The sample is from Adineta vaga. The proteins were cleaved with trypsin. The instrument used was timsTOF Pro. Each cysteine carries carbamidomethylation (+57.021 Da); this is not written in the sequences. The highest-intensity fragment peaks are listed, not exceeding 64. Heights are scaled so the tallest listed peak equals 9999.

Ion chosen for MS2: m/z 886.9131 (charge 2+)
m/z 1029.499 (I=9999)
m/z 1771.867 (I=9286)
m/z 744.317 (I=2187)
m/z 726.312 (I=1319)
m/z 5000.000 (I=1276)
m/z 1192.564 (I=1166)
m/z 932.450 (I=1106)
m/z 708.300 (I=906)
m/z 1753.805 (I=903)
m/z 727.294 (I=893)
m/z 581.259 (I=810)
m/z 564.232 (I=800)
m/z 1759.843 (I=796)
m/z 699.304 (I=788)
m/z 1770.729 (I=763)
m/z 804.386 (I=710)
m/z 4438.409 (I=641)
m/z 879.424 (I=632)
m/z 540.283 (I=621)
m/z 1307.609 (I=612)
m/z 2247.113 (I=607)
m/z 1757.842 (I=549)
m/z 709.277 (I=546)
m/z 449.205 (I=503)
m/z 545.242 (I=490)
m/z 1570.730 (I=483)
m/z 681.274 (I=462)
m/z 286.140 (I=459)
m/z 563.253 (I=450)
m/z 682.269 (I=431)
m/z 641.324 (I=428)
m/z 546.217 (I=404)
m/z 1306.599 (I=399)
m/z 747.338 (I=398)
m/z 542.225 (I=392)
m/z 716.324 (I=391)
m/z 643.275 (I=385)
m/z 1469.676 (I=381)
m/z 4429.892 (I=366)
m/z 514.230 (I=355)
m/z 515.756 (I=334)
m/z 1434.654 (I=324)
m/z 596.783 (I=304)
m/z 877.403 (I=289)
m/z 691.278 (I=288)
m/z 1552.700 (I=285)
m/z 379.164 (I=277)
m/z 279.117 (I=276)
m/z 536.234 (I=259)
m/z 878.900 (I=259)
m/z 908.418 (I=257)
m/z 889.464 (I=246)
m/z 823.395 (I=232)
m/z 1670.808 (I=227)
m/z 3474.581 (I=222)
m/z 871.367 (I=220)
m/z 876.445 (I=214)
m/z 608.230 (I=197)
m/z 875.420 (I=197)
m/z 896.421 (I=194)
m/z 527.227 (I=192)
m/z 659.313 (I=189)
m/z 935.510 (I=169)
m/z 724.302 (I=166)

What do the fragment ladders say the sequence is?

Since the precursor at m/z 886.9131 has charge 2+, its neutral mass is 1771.812 Da.

y ions read from the C-terminal end; the starting point is water plus a proton (19.018):
y ion 540.283: +521.265 = an unresolved gap
y ion 641.324: +101.041 = T
y ion 804.386: +163.062 = Y
y ion 875.420: +71.034 = A
y ion 932.450: +57.030 = G
y ion 1029.499: +97.049 = P
y ion 1192.564: +163.065 = Y
y ion 1306.599: +114.035 = N
y ion 1469.676: +163.077 = Y
y ion 1570.730: +101.054 = T
From the end of the y ladder to the whole peptide (MH+): 202.09 = maybe A + M, or T + T; order not shown

Here is the b series, read from the N-terminus and starting from a proton (1.007):
b ion 581.259: +580.252 = an unresolved gap
b ion 744.317: +163.058 = Y

Partial sequence: [202.09 Da]TYNYPGAYT[521.265 Da].

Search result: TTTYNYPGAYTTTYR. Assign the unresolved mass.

The gap of 202.09 is TT, calculated 202.095.
The gap of 521.265 is TTYR, calculated 521.260.
Total: 1771.805 Da calculated, 1771.812 Da from the precursor.

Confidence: very high, 99%
Fragment matches:
ion	m/z
b3-H2O	286.140
b4-H2O	449.205
y4	540.283
internal TYNY	542.225
b5-H2O	563.253
b5-NH3	564.232
b5	581.259
y10²⁺	596.783
y5	641.324
a6	716.324
b6-H2O	726.312
b6-NH3	727.294
b6	744.317
y6	804.386
y7	875.420
y8	932.450
y9	1029.499
y10	1192.564
y11	1306.599
y11 isotope	1307.609
y12	1469.676
y13-H2O	1552.700
y13	1570.730